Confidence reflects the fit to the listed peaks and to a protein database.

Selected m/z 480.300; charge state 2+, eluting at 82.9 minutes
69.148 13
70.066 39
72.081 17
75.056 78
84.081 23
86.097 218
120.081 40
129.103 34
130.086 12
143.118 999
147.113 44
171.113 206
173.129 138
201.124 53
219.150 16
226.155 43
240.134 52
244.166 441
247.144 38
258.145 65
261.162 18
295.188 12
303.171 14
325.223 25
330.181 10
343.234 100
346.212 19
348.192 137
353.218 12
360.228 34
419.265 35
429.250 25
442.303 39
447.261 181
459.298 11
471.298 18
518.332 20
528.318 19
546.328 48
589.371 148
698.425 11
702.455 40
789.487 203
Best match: GISLFVVPK
Chance of being right: 0.99
Could also be: none found
Modified residues: none
Calculated mass: 958.5852 Da
Intensity explained: 93%
Cleavages seen: 7 of 8
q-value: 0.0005
Precursor neutral mass: 958.585 Da
Order not fixed by the main ion series: G1-I2
Fragment annotation:
| m/z | ion |
|---|---|
| 143.118 | a2+ |
| 244.166 | y2+ |
| 86.097 | imm(L/I) |
| 171.113 | b2+ |
| 789.487 | y7+ |
| 447.261 | int. SLFV |
| 589.371 | y5+ |
| 173.129 | int. IS-CO |
| 348.192 | int. SLF |
| 343.234 | y3+ |
| 258.145 | b3+ |
| 201.124 | int. IS |
| 240.134 | b3-H2O+ |
| 147.113 | y1+ |
| 226.155 | y2-H2O+ |
| 702.455 | y6+ |
| 120.081 | imm(F) |
| 442.303 | y4+ |
| 70.066 | imm(P) |
| 247.144 | int. FV |
| 360.228 | int. LFV |
| 129.103 | y1-H2O+ |
| 325.223 | y3-H2O+ |
| 84.081 | imm(K-NH3) |
| 346.212 | int. FVV |
| 471.298 | prec-H2O++ |
| 261.162 | int. LF |
| 72.081 | imm(V) |
| 219.150 | int. FV-CO |
| 130.086 | y1-NH3+ |
| 353.218 | b4-H2O+ |
| 295.188 | y5++ |
| 698.425 | b7-H2O+ |
| 459.298 | int. LFVV |
| 330.181 | int. SLF-H2O |

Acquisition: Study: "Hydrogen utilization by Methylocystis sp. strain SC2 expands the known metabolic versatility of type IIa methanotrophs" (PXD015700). Species of origin: Methylocystis hydrogenophila. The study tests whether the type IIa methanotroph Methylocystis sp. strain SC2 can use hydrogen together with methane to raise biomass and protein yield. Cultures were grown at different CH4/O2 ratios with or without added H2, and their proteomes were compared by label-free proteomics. Experimental condition: strain: SC2; material: cells. Proteins were digested with trypsin. Analysis was carried out on Q Exactive.